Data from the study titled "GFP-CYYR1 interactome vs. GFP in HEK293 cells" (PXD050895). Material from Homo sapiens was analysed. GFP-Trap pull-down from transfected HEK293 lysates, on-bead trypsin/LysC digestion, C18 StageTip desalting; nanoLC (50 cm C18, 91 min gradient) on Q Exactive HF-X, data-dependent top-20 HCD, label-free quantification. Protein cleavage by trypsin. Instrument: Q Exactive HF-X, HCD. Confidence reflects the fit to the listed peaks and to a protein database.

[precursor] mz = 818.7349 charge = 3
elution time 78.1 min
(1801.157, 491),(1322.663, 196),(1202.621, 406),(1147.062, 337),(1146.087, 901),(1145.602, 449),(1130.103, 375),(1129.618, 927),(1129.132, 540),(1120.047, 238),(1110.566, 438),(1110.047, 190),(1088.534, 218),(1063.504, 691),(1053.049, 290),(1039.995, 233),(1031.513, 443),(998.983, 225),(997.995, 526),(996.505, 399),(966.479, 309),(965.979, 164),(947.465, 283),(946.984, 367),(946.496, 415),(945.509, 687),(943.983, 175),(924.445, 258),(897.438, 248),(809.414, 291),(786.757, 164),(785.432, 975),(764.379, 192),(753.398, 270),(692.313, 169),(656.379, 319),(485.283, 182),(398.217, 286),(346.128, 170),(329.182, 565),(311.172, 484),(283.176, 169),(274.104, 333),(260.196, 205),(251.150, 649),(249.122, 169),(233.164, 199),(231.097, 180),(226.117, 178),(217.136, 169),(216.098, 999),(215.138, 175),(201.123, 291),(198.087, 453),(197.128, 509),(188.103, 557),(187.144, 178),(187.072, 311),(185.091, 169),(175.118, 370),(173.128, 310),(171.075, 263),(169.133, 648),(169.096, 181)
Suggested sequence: NTIMFDDIGRNFLM[Oxidation]NPQNGLK (prob. 90%)
PTMs: oxidation on M14 | Chemical formula: C106H168N30O33S2 | Calculated monoisotopic mass: 2453.1832 Da | Explained intensity: 26% | Cleavages seen: 6 of 20 | Source protein: Ubiquitin-like domain-containing CTD phosphatase 1 (UBLCP1, Q8WVY7) | Measured neutral mass: 2453.183 Da | Residues whose order the peaks leave open: N1-T2, D6-N15, P16-G19, L20-K21
What each peak is: {"188.103": "a2", "198.087": "b2-H2O", "216.098": "b2", "260.196": "y2", "311.172": "b3-H2O", "329.182": "b3", "656.379": "y6", "753.398": "y7-NH3", "924.445": "y16++", "997.995": "y17++", "1031.513": "y18-CH4SO++", "1063.504": "y18++", "1120.047": "y19++"}